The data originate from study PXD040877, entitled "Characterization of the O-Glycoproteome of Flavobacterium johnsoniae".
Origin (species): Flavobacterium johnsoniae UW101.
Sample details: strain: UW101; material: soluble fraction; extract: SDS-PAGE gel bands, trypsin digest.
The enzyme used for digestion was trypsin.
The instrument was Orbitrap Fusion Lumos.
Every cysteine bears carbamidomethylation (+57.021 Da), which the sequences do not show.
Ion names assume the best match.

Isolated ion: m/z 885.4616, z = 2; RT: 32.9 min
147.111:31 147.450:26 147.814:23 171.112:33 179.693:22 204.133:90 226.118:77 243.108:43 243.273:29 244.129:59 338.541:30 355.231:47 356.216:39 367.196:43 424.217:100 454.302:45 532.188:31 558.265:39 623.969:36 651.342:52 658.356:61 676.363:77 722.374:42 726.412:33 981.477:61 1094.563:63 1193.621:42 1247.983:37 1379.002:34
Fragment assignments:
- y(1), 147.111
- y(2), 204.133
- y(3), 367.196
- y(4), 424.217
- y(7), 651.342
- y(8), 722.374
- y(10), 981.477
- y(11), 1094.563
- y(12), 1193.621
- b(2), 171.112
- b(6), 676.363
- b(6)-H2O, 658.356
- int. DK, 244.129
Best hit: IGYDKVIMQAGGIGYGK
Posterior probability: 0.99
Elemental formula: C80H128N20O23S
Monoisotopic mass: 1768.9182 Da
Precursor mass error: -5.4 ppm
Matched intensity: 56%
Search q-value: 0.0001
Observed mass: 1768.909 Da
Stretches of unproven order: I1-G2, Y3-K5, M8-Q9, G11-I13